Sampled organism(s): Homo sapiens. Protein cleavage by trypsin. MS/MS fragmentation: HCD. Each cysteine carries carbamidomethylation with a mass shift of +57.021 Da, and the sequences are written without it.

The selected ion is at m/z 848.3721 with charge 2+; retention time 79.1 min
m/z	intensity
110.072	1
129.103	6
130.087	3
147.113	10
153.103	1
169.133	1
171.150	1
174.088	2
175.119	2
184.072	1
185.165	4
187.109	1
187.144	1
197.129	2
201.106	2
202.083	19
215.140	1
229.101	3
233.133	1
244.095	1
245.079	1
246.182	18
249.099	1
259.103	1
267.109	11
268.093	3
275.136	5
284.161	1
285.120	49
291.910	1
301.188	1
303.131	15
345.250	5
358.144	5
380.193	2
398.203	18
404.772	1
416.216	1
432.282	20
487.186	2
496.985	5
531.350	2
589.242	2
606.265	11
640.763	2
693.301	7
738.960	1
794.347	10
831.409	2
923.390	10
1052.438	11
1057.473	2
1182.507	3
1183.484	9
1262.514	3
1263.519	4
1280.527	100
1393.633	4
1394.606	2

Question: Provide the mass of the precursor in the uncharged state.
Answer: 1694.730 Da; that is (m/z − 1.00728) times 2.

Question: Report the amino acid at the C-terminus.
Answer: R, arginine.

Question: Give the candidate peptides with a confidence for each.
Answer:
#1 NSTLPMEETSPCSSR | 99%

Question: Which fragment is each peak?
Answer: 175.119 [y1], 606.265 [y5], 693.301 [y6], 794.347 [y7], 923.390 [y8], 1052.438 [y9], 1183.484 [y10], 1280.527 [y11], 640.763 [y11^2], 1393.633 [y12], 202.083 [b2], 303.131 [b3], 416.216 [b4], 589.242 [y5-17], 1262.514 [y11-18], 1263.519 [y11-17], 184.072 [b2-18], 285.120 [b3-18], 398.203 [b4-18], 174.088 [a2], 275.136 [a3], 187.144 [int. TL-28], 197.129 [int. TL-18], 201.106 [int. PM-28], 215.140 [int. TL], 229.101 [int. PM], 358.144 [int. PME], 487.186 [int. PMEE]